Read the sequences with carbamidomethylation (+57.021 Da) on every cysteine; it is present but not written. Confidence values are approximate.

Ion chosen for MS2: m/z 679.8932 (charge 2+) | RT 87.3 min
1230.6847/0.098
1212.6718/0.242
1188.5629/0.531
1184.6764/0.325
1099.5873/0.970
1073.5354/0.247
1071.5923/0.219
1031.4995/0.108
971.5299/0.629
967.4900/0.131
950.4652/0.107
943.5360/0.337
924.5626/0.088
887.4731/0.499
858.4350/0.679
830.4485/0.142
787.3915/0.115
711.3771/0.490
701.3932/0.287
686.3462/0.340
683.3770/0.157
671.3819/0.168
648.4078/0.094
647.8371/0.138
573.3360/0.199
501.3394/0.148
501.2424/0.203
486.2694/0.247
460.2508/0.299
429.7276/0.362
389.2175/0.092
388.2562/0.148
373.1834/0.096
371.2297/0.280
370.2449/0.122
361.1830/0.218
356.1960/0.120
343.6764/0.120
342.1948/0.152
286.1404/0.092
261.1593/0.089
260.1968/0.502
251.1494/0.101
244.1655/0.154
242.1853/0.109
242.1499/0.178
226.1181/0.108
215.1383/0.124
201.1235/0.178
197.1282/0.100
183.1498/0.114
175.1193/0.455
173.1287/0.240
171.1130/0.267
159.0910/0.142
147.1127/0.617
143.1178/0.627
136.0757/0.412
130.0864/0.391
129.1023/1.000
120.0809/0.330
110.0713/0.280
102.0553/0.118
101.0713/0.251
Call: SREQPIFLQLK
Estimated confidence: 0.98
Chemical formula: C62H103N17O17; Monoisotopic mass: 1357.7718 Da; Error: +0.0 ppm; Matched intensity: 51%; Backbone bonds with an ion: 7 of 10
Interpreted peaks:
mz,ion
129.1023,y1-H2O
1099.5873,b9
971.5299,b8
147.1127,y1
260.1968,y2
711.3771,b6
130.0864,y1-NH3
429.7276,b7²⁺
943.5360,a8
120.0809,imm(F)
1184.6764,a10
371.2297,y3-NH3
101.0713,imm(Q)
486.2694,b8²⁺
1212.6718,b10
1071.5923,a9
501.2424,b4
671.3819,precursor-NH3²⁺
501.3394,y4
388.2562,y3
370.2449,y3-H2O
356.1960,b6²⁺
102.0553,imm(E)
242.1853,y2-H2O
373.1834,b3
648.4078,y5
389.2175,internal FLQ

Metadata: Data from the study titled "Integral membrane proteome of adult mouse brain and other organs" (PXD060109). Material from Mus musculus was analysed. Sample details: genotype: wild type; material: intestine; extract: integral membrane fraction (carbonate-extracted); time: adult. Proteins were proteolysed with trypsin.